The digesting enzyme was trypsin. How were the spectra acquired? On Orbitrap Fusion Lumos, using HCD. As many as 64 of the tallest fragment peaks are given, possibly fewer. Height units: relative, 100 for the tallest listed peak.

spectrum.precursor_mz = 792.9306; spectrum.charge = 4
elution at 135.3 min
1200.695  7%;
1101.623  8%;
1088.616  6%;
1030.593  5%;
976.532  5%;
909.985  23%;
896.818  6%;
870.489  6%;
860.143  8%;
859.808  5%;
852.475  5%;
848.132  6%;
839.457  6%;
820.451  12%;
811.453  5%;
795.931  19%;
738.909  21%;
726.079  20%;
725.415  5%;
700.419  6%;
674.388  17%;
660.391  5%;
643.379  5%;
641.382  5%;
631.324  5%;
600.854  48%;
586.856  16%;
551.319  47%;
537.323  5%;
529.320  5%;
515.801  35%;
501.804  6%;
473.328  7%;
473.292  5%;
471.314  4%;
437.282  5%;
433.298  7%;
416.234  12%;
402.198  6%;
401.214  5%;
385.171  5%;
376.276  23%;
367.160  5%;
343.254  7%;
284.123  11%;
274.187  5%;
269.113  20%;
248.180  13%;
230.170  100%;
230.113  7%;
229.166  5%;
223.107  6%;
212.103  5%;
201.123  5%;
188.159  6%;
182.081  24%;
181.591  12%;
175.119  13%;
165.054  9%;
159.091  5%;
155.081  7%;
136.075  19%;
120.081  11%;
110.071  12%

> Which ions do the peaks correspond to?
ion	m/z
cleaved tag	230.170
b7++	600.854
b6++	551.319
b5++	515.801
y1	182.081
b12++	909.985
b9++	738.909
y2	269.113
b13+++	726.079
immonium Y	136.075
b10++	795.931
b8++	674.388
b2	416.234
b16+++	820.451
internal PGE	284.123
immonium F	120.081
b6	1101.623
b7	1200.695
internal TQ	230.113
internal PG	155.081
internal NLDK[+229.1629]	700.419
b13++	1088.616
b18+++	896.818
internal K[+229.1629]PGE	641.382
b5	1030.593
internal IS	201.123
internal PGET	385.171
internal TQ-H2O	212.103
internal DK[+229.1629]	473.292
b11++	852.475

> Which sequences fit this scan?
[+229.1629]-ADK[+229.1629]QEAVFENLDK[+229.1629]PGETQVISY - confident

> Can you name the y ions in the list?
y1 and y2.